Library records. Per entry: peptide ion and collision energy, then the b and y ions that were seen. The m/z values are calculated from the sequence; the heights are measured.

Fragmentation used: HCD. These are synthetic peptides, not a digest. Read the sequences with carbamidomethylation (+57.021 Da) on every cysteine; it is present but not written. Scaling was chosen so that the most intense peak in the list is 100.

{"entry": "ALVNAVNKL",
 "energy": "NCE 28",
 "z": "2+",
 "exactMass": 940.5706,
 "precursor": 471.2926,
 "mz_array": [132.102,185.128,260.197,284.197,329.698,374.240,379.232,398.240,405.745,435.774,469.277,473.308,544.345,568.345,658.388,682.388,757.457,810.483,870.541],
 "intensity_array": [5,94,14,15,2,32,11,5,1,2,10,21,35,3,98,1,100,2,4],
 "ion": ["y1","b2","y2","b3","y6^2","y3","y7^2","b4","b8^2","y8^2","b5","y4","y5","b6","y6","b7","y7","b8","y8"]}

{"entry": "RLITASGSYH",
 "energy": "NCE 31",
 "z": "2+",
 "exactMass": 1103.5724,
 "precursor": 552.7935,
 "mz_array": [156.077,270.192,319.140,383.277,393.727,406.172,463.194,484.324,550.226,555.361,621.263,642.393,699.415,722.310,786.447,835.394,948.479,949.510],
 "intensity_array": [100,1,13,2,1,3,3,2,4,4,1,4,5,3,21,1,3,66],
 "ion": ["y1","b2","y2","b3","b8^2","y3","y4","b4","y5","b5","y6","b6","b7","y7","b8","y8","y9","b9"]}

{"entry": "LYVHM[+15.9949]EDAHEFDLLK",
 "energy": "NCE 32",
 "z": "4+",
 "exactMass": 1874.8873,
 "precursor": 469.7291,
 "mz_array": [147.113,257.145,260.197,277.155,373.281,451.243,486.761,488.308,500.898,533.921,544.275,588.275,608.796,635.376,682.314,750.843,752.314,764.419,808.856,901.478,972.515,1087.542,1216.584],
 "intensity_array": [100,4,32,18,40,34,62,12,89,43,7,40,12,37,36,54,38,60,4,8,5,4,7],
 "ion": ["y1","b4^2","y2","b2","y3","y7^2","y8^2","y4","y12^3","y13^3","y9^2","y14^3","y10^2","y5","y11^2","y12^2","b12^2","y6","b13^2","y7","y8","y9","y10"]}

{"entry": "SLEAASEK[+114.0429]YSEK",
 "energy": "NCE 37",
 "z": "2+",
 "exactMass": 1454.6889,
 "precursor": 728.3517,
 "mz_array": [147.113,201.123,276.155,330.166,363.187,401.203,492.735,526.251,528.254,768.389,897.431,984.463,1055.500,1126.537,1255.580],
 "intensity_array": [15,100,9,47,34,13,3,56,5,40,18,61,44,38,23],
 "ion": ["y1","b2","y2","b3","y3","b4","y7^2","y4","y8^2","y5","y6","y7","y8","y9","y10"]}

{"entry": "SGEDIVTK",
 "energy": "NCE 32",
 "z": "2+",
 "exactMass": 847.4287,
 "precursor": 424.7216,
 "mz_array": [145.061,147.113,248.160,274.103,347.229,389.130,460.313,502.214,575.340,704.383,761.404],
 "intensity_array": [56,34,100,11,52,21,24,5,50,36,58],
 "ion": ["b2","y1","y2","b3","y3","b4","y4","b5","y5","y6","y7"]}

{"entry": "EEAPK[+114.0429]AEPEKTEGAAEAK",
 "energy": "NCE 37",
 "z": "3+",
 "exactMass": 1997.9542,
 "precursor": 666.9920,
 "mz_array": [147.113,218.150,259.092,330.130,347.193,388.693,418.230,452.740,489.267,517.262,546.288,565.788,630.309,662.823,665.828,669.320,675.331,727.344,740.357,776.378,786.897,835.423,870.942,904.473,966.453,1033.516,1095.495,1130.569,1259.611,1324.638,1330.649,1572.786],
 "intensity_array": [40,87,77,7,18,3,23,15,20,3,74,48,7,4,13,10,52,7,6,100,20,68,7,36,5,12,4,68,12,3,20,2],
 "ion": ["y1","y2","b2","b3","y3","y8^2","y4","y9^2","y5","y10^2","y6","y11^2","y12^2","b11^2","y13^2","b5","y7","b12^2","b6","y8","y14^2","y15^2","y16^2","y9","b8","y10","b9","y11","y12","b11","y13","y14"]}

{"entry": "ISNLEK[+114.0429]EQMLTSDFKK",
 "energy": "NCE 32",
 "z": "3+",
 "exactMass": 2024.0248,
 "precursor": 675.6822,
 "mz_array": [147.113,201.123,275.208,315.166,422.276,428.250,537.303,557.293,624.335,725.383,734.877,838.467,855.940,912.962,928.473,956.478,969.507,1097.566,1226.609],
 "intensity_array": [40,57,13,36,25,11,13,16,38,100,19,68,21,28,17,56,52,20,32],
 "ion": ["y1","b2","y2","b3","y3","b4","y4","b5","y5","y6","y11^2","y7","y13^2","y14^2","b7","y15^2","y8","y9","y10"]}